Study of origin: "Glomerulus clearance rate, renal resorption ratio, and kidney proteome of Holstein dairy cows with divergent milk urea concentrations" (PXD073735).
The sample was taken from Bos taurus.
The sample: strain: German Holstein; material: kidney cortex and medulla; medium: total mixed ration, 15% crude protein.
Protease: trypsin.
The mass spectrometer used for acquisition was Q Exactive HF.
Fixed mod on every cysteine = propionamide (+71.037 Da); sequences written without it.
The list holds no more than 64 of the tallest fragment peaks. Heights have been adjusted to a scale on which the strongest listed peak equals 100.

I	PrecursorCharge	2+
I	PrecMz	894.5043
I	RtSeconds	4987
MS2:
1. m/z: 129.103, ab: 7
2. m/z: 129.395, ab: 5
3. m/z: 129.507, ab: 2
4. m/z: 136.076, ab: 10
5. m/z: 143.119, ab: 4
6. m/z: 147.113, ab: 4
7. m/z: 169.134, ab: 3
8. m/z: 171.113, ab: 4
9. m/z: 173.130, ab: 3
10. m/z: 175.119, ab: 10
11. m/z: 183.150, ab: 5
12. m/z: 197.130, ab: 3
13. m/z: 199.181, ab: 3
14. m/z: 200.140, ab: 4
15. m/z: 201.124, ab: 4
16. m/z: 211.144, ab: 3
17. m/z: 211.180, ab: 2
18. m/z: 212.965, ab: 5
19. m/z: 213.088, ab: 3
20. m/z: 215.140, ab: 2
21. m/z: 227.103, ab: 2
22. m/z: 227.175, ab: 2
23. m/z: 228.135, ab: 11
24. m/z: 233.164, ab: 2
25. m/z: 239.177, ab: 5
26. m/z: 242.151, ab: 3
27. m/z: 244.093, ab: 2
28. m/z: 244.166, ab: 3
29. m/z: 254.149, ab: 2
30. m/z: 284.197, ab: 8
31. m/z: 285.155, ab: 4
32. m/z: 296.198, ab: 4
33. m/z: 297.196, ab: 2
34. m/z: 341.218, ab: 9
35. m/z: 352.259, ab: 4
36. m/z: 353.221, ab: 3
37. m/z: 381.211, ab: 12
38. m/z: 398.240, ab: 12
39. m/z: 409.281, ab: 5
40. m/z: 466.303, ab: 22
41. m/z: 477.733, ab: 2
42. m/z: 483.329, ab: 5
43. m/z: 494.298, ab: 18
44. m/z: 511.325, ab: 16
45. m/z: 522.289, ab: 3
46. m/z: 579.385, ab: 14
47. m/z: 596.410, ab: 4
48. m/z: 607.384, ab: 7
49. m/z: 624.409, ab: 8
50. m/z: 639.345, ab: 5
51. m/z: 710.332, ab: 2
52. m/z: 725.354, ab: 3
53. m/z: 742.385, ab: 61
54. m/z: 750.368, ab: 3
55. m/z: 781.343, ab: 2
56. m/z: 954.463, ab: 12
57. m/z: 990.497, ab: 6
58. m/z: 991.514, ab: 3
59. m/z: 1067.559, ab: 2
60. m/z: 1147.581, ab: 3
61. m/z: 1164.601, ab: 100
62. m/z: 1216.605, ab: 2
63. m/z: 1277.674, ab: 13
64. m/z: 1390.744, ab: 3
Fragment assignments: 175.119: y1 +R, 742.385: y6, 954.463: y8 +PD, 477.733: y8 2+, 1164.601: y10 +PL, 1277.674: y11 +L, 639.345: y11 2+, 171.113: b2 +GL, 284.197: b3 +L, 398.240: b4 +N, 511.325: b5 +L, 624.409: b6 +L, 725.354: y6-NH3, 1147.581: y10-NH3, 381.211: b4-NH3, 494.298: b5-NH3, 607.384: b6-NH3, 143.119: a2, 483.329: a5, 596.410: a6, 183.150: int. LP-CO, 199.181: int. LL-CO, 200.140: int. LN-CO, 211.144: int. LP, 213.088: int. PD, 227.175: int. LL, 228.135: int. LN, 341.218: int. LLN
Suggested sequence: GLLNLLPLPDPQNLDR
Assignment confidence: firm, 99%
Alternatives: none
PTMs: none; Formula: C80H134N22O24; Mass error: -0.0 ppm; Share of listed intensity explained: 69%; Bond coverage: 8 of 15; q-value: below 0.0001; Protein match: Ubiquitin like modifier activating enzyme 7 (UBA7, F6Q4D3); Residues the ladder does not order: G1-L2, P7-L8, P9-D10, P11-D15